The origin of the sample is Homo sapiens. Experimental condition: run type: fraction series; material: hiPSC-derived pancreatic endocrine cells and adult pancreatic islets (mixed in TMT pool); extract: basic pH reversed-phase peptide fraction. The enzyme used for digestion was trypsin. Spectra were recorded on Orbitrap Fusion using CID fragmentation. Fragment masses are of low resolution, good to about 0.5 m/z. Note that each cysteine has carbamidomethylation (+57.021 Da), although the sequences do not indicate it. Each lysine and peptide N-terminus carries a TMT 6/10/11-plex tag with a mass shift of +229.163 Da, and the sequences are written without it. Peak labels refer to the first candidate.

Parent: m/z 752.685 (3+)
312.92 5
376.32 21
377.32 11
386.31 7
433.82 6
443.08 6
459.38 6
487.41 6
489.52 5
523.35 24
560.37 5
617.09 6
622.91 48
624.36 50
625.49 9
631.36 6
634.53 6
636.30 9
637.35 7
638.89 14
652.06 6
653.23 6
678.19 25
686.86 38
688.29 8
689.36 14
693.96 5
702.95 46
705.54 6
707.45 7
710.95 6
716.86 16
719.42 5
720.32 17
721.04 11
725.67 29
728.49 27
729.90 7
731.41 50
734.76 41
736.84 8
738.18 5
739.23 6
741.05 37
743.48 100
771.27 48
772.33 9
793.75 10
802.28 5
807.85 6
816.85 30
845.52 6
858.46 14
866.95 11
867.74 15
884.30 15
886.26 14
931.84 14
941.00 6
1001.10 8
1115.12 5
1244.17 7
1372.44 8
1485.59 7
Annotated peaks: 376.32 -> y1 | 523.35 -> y2 | 624.36 -> y3 | 312.92 -> y3++ | 771.27 -> y4 | 386.31 -> y4++ | 884.30 -> y5 | 652.06 -> b3 | 739.23 -> b4 | 886.26 -> b5 | 622.91 -> b8++ | 1372.44 -> b9 | 686.86 -> b9++ | 1485.59 -> b10 | 743.48 -> b10++ | 816.85 -> b11++ | 867.74 -> b12++ | 941.00 -> b13++ | 807.85 -> b11-H2O++ | 931.84 -> b13-H2O++ | 678.19 -> b9-H2O++ or b9-NH3++ | 858.46 -> b12-H2O++ or a5 | 625.49 -> y3 isotope | 772.33 -> y4 isotope
Sequences that fit:
  DM(ox)CSFDNEQLFTM(ox)K (prob. 99%)
Modified residues: oxidation on M2 and oxidation on M13; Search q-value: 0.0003; From protein: Protein kinase C iota type (PRKCI, P41743); Species: Homo sapiens